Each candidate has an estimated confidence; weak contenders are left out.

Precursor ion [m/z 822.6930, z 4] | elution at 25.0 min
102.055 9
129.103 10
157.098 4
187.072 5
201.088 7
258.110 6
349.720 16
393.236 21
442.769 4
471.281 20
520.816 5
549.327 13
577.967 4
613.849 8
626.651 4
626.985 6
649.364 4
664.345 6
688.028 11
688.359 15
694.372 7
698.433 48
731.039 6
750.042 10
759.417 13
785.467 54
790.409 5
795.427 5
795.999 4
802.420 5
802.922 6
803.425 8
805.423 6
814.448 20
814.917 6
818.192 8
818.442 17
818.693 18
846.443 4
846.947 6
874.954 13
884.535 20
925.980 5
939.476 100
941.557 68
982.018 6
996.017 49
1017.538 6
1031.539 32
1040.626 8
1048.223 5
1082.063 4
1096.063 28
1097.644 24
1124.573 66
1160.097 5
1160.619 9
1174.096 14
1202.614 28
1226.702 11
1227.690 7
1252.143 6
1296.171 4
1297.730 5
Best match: YLERLDRNGVTTVSSGEIAEGVGVSPAQVRK, 90%
PTMs: none; Calculated mass: 3286.7270 Da; Error: +4.8 ppm; Share of listed intensity explained: 89%; Bond coverage: 14 of 30; Protein match: Redox-sensing transcriptional repressor Rex (rex, A0A1M6L7M0); Location: 20-50; Order not shown by the fragments: Y1-D6, R7-V13, P26-K31
Peak labels:
698.433,y6
349.720,y6^2
785.467,y7
393.236,y7^2
884.535,y8
442.769,y8^2
941.557,y9
471.281,y9^2
1040.626,y10
520.816,y10^2
1097.644,y11
549.327,y11^2
1226.702,y12
613.849,y12^2
1297.730,y13
649.364,y13^2
790.409,b6
759.417,b13^2
802.922,b14^2
846.443,b15^2
874.954,b16^2
939.476,b17^2
626.651,b17^3
996.017,b18^2
664.345,b18^3
1031.539,b19^2
688.028,b19^3
1096.063,b20^2
731.039,b20^3
1124.573,b21^2
750.042,b21^3
1174.096,b22^2
1202.614,b23^2
1252.143,b24^2
129.103,y1-H2O
818.192,prec-H2O^4
818.442,prec-NH3^4
157.098,int(GV)
187.072,int(GE)
201.088,int(AE)
258.110,int(AEG)
102.055,imm(E)
626.985,b17^3 M+1
688.359,b19^3 M+1
803.425,b14^2 M+1
818.693,prec-NH3^4 M+1
846.947,b15^2 M+1

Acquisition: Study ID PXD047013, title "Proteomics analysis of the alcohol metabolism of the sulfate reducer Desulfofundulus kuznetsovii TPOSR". The biological material was derived from Desulfofundulus sp. TPOSR. Recorded for this sample: strain: TPOSR (DSM 110707); genome: GCF_011393055.1; material: cells; treatment: lactate (20 mM) as electron donor; time: mid-exponential phase. The peptides result from digestion with trypsin. Instrument and fragmentation method: Orbitrap Exploris 480, HCD.